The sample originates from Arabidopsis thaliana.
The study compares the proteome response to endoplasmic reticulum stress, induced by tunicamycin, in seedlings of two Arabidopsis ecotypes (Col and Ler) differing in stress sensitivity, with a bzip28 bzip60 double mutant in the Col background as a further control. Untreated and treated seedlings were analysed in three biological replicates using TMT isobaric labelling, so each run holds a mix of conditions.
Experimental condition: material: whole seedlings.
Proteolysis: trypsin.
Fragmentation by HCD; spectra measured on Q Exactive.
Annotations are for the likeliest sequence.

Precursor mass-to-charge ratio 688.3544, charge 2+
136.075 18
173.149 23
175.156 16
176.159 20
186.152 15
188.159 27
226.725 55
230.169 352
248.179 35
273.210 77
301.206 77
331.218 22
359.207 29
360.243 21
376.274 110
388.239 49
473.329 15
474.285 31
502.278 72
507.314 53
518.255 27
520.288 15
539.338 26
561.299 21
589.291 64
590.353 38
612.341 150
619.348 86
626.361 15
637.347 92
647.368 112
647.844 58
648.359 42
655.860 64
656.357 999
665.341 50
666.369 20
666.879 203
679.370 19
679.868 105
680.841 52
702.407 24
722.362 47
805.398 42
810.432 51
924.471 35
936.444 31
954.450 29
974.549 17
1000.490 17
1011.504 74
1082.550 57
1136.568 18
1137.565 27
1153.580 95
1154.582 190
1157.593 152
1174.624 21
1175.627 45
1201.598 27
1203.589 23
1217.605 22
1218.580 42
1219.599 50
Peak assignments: {"136.075": "imm Y", "230.169": "tag ion", "273.210": "a1", "301.206": "b1", "360.243": "a2", "376.274": "y1", "388.239": "b2", "474.285": "a3", "502.278": "b3", "507.314": "y2", "590.353": "y3-CH4SO", "637.347": "a4", "647.368": "y4-CH4SO", "656.357": "parent-CH4SO²⁺", "665.341": "b4", "722.362": "b5", "805.398": "b6-CH4SO", "810.432": "y5-CH4SO", "924.471": "y6-CH4SO", "936.444": "b7-CH4SO", "1011.504": "y7-CH4SO"}
Best hit: (+229.16)-ASNYGM(+15.99)MK(+229.16) [very likely, 95%]
Mods: a TMT 6/10/11-plex tag on the N-terminus, oxidation on M6 and a TMT 6/10/11-plex tag on K8 | Elemental formula: C53[13C]8H100N12[15N]2O17S2 | Monoisotopic mass: 1374.7041 Da | Precursor error: -7.2 ppm | Intensity explained: 54% | Bond coverage: 7 of 7 | Precursor neutral mass: 1374.694 Da